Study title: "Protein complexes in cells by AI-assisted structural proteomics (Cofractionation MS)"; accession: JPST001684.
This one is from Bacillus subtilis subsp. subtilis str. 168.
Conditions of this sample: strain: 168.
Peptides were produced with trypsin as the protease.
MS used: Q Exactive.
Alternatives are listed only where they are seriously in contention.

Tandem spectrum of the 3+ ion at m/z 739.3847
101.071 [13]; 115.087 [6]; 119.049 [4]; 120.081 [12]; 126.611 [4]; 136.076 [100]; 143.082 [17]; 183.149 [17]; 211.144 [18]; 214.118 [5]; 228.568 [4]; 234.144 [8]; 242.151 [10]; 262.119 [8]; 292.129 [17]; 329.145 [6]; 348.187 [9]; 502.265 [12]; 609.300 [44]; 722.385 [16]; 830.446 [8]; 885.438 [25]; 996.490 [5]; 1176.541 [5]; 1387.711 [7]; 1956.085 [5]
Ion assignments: 234.144 [y2 +SK] | 348.187 [y3 +N] | 609.300 [y6 +GGF] | 722.385 [y7 +L] | 885.438 [y8 +Y] | 143.082 [b2 +AA] | 214.118 [b3 +A] | 329.145 [b4 +D] | 830.446 [b8] | 996.490 [y9-NH3] | 115.087 [a2] | 183.149 [internal-IP-CO] | 211.144 [internal-IP] | 242.151 [internal-LQ] | 262.119 [internal-FN] | 292.129 [internal-YQ] | 502.265 [internal-PLYQ] | 101.071 [Q immonium] | 120.081 [F immonium] | 136.076 [Y immonium]
Best match: AAADFLQIPLYQYLGGFNSK, probability 90%
Formula: C105H154N24O29 | Share of listed intensity explained: 93% | Backbone bonds with an ion: 9 of 19 | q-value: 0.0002 | From protein: Enolase (eno, P37869) | Observed mass: 2215.132 Da